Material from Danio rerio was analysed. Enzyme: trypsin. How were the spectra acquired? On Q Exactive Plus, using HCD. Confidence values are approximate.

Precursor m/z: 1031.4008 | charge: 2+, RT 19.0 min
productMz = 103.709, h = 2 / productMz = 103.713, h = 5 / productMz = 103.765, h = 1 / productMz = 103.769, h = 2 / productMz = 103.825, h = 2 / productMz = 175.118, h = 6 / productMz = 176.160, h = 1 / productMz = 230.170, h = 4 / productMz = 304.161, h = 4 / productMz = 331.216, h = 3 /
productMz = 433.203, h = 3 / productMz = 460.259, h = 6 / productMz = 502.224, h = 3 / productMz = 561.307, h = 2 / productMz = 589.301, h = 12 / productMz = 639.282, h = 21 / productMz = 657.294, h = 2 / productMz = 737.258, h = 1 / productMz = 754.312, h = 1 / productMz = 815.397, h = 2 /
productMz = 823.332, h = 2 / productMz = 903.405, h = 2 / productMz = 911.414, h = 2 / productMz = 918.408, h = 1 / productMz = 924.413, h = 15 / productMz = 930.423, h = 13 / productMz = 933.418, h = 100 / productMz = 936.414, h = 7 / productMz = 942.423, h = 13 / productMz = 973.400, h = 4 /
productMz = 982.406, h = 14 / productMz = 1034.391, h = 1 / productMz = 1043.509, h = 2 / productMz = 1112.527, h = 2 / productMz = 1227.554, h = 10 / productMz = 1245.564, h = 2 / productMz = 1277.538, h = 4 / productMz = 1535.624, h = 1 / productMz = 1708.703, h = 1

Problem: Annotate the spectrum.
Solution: 175.118 (y1 +R); 304.161 (y2 +E); 433.203 (y3 +E); 737.258 (y5 +HS[+79.9663]); 331.216 (b1 +[+229.1629]-T); 460.259 (b2 +E); 589.301 (b3 +E); 815.397 (b5 +PE); 930.423 (b6 +D); 1043.509 (b7 +L); 502.224 (y4-H3PO4); 639.282 (y5-H3PO4); 754.312 (y6-H3PO4); 1034.391 (y8-H3PO4); 1112.527 (b8-H3PO4); 1227.554 (b9-H3PO4); 561.307 (a3); 982.406 (p-H3PO4++); 230.170 (intact tag)

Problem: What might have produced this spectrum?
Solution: {"[+229.1629]-TEEPEDLS[+79.9663]DHS[+79.9663]EER": "99%"}

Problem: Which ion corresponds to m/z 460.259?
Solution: m/z: 460.259 | Ion: b2 | Description: the first 2 residues (TE), charge 1+

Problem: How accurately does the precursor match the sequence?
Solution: With a calculated m/z of 1031.3981, the error comes to +2.6 ppm.

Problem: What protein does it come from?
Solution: DNA repair protein complementing XP-C cells (xpc, Q1LVE4), residues 74 to 87.